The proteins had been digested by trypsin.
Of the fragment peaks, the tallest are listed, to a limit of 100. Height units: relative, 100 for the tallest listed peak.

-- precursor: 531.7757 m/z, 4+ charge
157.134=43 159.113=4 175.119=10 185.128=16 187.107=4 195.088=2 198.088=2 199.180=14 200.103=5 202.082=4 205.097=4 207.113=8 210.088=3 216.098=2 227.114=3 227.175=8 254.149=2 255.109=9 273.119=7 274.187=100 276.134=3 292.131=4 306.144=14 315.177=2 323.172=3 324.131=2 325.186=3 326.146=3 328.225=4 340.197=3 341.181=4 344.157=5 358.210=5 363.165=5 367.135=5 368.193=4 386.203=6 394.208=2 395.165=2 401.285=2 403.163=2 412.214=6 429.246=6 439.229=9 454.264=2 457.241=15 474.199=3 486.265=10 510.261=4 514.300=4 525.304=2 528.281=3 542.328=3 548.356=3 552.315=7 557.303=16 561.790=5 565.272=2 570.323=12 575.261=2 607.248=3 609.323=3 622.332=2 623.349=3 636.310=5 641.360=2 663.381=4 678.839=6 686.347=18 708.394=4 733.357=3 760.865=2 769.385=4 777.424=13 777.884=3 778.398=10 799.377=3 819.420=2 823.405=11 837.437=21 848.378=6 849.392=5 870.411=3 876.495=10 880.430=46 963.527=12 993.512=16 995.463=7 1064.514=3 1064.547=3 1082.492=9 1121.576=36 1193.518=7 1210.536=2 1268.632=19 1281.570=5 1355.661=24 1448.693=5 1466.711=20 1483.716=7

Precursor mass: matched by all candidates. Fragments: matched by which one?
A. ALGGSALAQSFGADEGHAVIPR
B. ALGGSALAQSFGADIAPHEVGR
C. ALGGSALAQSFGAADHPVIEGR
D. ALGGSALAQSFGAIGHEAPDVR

D = ALGGSALAQSFGAIGHEAPDVR. b and y ion matches: 15 for A, 14 for B, 14 for C and 19 for D.

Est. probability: 0.99
Peak annotations:
y2: 274.187
y8: 880.430
a2: 157.134
y11: 1121.576
y13: 1355.661
y14-17: 1466.711
y12: 1268.632
y6: 686.347
b2: 185.128
y5: 557.303
y9: 993.512
b6: 457.241
b7: 570.323
y7: 823.405
y1: 175.119
y4: 486.265
b6-18: 439.229
internal GGSA: 273.119
y14: 1483.716
b7-18: 552.315
b5: 386.203
a6: 429.246
a5: 358.210
internal AQ: 200.103
internal QSF: 363.165
b5-18: 368.193
internal FG: 205.097
internal GGS: 202.082
internal SFG: 292.131
y15(2+): 777.884
b8-18: 623.349
y10: 1064.547
a7: 542.328
y14-18(2+): 733.357
internal FGA: 276.134
internal QS-18: 198.088
internal GHEA: 395.165
internal QS: 216.098
internal GH: 195.088
internal GHE: 324.131
b8: 641.360